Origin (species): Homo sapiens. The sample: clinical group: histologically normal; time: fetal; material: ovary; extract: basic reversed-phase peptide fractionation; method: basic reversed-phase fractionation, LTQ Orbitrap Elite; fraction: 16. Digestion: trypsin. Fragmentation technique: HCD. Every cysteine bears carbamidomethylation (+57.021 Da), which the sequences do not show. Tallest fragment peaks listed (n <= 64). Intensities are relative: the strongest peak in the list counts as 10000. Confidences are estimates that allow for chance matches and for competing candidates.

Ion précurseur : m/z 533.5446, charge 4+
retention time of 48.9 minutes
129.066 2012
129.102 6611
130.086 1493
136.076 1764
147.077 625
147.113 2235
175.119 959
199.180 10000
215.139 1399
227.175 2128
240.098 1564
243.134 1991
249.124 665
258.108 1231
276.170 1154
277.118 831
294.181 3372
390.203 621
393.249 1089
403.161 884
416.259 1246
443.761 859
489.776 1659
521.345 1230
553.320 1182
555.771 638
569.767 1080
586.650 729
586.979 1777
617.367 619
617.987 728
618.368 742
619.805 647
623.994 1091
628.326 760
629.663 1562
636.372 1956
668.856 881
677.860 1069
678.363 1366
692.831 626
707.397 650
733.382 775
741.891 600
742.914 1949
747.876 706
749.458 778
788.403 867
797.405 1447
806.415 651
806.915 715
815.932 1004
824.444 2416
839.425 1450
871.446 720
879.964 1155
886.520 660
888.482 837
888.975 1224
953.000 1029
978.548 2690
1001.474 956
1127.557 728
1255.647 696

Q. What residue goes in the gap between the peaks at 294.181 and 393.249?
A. A difference of 99.068 is observed; it matches valine (V), residue mass 99.068.

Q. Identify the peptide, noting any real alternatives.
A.
- LIEQYALREEHIDKVFK: confident

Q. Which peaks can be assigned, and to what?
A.
y1-H2O	129.102
y1-NH3	130.086
imm Y	136.076
y1	147.113
a2	199.180
int IE-CO	215.139
b2	227.175
int EQ-H2O	240.098
int IE	243.134
int EQ	258.108
y2-H2O	276.170
y2	294.181
y3	393.249
y7²⁺	443.761
y4	521.345
y5-H2O	618.368
y5	636.372
y11²⁺	707.397
y12²⁺	742.914
y6	749.458
b13-NH3²⁺	797.405
y13-NH3²⁺	815.932
y13²⁺	824.444
y14-NH3²⁺	879.964
y7	886.520
y14²⁺	888.482
y15²⁺	953.000

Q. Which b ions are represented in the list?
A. b2.

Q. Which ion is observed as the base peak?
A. Ion a2 is the peak at m/z 199.180: the first 2 residues (LI), charge 1+, minus CO.

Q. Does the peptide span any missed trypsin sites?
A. 2; cleavage was missed after R8 and K14.